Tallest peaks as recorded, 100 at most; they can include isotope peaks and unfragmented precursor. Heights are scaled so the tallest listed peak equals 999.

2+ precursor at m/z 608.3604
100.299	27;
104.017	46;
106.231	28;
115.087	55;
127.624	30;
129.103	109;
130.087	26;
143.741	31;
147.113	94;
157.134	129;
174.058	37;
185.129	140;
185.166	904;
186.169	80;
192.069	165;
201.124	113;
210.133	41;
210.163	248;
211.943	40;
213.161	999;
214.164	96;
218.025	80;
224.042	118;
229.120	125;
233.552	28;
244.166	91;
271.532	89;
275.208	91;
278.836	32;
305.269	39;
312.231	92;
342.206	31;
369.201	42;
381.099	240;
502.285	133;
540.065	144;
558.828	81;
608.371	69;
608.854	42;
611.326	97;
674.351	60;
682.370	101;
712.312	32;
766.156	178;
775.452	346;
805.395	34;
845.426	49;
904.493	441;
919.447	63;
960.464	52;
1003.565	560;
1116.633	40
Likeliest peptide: VLVEGVNMVKK
Certainty: 0.99
PTMs: none; Calculated monoisotopic mass: 1214.7057 Da; Precursor mass error: +0.5 ppm; Share of listed intensity explained: 61%; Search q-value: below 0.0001; Source protein: Large ribosomal subunit protein uL24 (rplX, P0CI78); Protein positions: 33-43
Peak identities:
y1	147.113
y2	275.208
y7	775.452
y8	904.493
y9	1003.565
y9^2	502.285
y10^2	558.828
b2	213.161
b3	312.231
y1-18	129.103
y1-17	130.087
a2	185.166
int VE-28	201.124
int VE	229.120
int LVE	342.206
a2+i	186.169
b2+i	214.164

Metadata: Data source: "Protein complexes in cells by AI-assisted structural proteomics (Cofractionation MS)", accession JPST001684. Biological source: Bacillus subtilis subsp. subtilis str. 168. Experimental condition: strain: 168. The digestion used trypsin. Spectrometer: Q Exactive.